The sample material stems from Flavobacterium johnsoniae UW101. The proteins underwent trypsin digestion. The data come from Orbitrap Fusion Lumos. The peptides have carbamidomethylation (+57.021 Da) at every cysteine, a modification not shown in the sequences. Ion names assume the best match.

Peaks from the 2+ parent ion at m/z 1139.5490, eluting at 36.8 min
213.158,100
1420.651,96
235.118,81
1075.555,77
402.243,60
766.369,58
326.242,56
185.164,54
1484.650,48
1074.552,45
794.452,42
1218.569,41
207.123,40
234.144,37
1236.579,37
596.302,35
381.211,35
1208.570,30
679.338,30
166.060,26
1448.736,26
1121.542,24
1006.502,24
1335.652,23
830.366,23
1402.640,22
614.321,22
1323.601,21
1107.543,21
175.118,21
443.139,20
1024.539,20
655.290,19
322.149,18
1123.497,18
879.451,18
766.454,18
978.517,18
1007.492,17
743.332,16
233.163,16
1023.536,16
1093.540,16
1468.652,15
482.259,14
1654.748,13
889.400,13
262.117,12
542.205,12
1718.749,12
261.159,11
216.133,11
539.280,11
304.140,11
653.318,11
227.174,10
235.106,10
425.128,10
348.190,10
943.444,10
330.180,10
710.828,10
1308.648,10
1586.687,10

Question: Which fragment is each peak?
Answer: 234.144: y2 | 381.211: y3 | 482.259: y4 | 539.280: y5 | 596.302: y6 | 743.332: y7 | 830.366: y8 | 943.444: y9 | 1484.650: y14 | 1718.749: y16 | 213.158: b2 | 326.242: b3 | 794.452: b7 | 1236.579: b11 | 1335.652: b12 | 1448.736: b13 | 216.133: y2-18 | 679.338: y7-64 | 766.369: y8-64 | 879.451: y9-64 | 978.517: y10-64 | 1093.540: y11-64 | 1208.570: y12-64 | 1323.601: y13-64 | 1420.651: y14-64 | 1218.569: b11-18 | 185.164: a2 | 766.454: a7 | 304.140: internal SPH-18 | 322.149: internal SPH | 330.180: internal LFS-18 | 348.190: internal LFS | 443.139: internal PDDD | 542.205: internal PDDDV | 655.290: internal PDDDVI

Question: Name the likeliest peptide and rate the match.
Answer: VILFSPHPDDDVISM[Oxidation]GGTFSK
Match probability: 99%

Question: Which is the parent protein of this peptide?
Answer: Glucosamine-6-phosphate deaminase (nagB, A5FB65), residues 395 to 415.

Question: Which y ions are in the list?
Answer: y2, y3, y4, y5, y6, y7, y8, y9, y14 and y16.

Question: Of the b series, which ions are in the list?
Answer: b2, b3, b7, b11, b12 and b13.